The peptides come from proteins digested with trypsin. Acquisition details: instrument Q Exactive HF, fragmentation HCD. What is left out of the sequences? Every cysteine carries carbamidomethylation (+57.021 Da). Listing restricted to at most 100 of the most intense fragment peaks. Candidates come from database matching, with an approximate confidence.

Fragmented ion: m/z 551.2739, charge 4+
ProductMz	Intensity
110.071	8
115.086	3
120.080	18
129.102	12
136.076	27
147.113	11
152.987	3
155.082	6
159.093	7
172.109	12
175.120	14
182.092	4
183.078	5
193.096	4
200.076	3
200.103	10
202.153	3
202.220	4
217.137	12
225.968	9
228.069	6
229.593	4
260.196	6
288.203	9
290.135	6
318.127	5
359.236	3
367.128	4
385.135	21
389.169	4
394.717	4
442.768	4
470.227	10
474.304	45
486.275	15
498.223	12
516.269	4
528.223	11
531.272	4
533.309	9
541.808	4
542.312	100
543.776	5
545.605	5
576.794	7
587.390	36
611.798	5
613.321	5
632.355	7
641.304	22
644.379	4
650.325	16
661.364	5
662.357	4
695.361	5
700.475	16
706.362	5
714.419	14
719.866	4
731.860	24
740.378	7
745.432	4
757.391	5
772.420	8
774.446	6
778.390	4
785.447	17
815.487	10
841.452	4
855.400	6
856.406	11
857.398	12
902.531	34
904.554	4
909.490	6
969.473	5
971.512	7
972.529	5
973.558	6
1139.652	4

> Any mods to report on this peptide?
No.

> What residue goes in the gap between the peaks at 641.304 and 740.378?
The spacing comes out at 99.074. That corresponds to valine (V), residue mass 99.068.

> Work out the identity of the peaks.
110.071 (imm H); 120.080 (imm F); 136.076 (imm Y); 175.120 (y1); 288.203 (y2); 359.236 (y3); 528.223 (b5); 576.794 (y10^2+); 641.304 (b6); 650.325 (y11^2+); 731.860 (y12^2+); 740.378 (b7); 772.420 (y7); 909.490 (y8)

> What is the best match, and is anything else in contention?
HFDGALVYFNEHEVGQAIR
Estimated probability: 0.99
Alternative assignments: nothing close
Probably co-isolated: QASDLISVLR [z=2] - 200.103 (b2); 474.304 (y4); 587.390 (y5); 700.475 (y6); 902.531 (y8)